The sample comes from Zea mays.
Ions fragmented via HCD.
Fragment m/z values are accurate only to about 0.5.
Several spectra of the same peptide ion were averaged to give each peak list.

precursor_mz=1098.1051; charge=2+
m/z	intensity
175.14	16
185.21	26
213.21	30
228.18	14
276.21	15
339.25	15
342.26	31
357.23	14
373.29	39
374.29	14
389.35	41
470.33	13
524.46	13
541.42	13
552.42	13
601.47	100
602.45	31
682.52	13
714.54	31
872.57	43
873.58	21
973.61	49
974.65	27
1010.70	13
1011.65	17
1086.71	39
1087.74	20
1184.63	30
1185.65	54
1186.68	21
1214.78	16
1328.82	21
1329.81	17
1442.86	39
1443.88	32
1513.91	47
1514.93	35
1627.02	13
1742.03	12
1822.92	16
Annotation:
y1 175.14
a2 185.21
b2 213.21
y2 276.21
b3 342.26
y3 389.35
a5 541.42
b5-17 552.42
y5 601.47
y5 isotope 602.45
b6 682.52
y6 714.54
y8 872.57
y8 isotope 873.58
y9 973.61
y9 isotope 974.65
y10 1086.71
y10 isotope 1087.74
y11 1214.78
y12 1328.82
y12 isotope 1329.81
y13 1442.86
y13 isotope 1443.88
y14 1513.91
y14 isotope 1514.93
y15 1627.02
Candidates: {"VIELNLANNQLTGTLPDLTR": "99%"}
Chemical formula: C95H163N27O32
Monoisotopic mass: 2194.1957 Da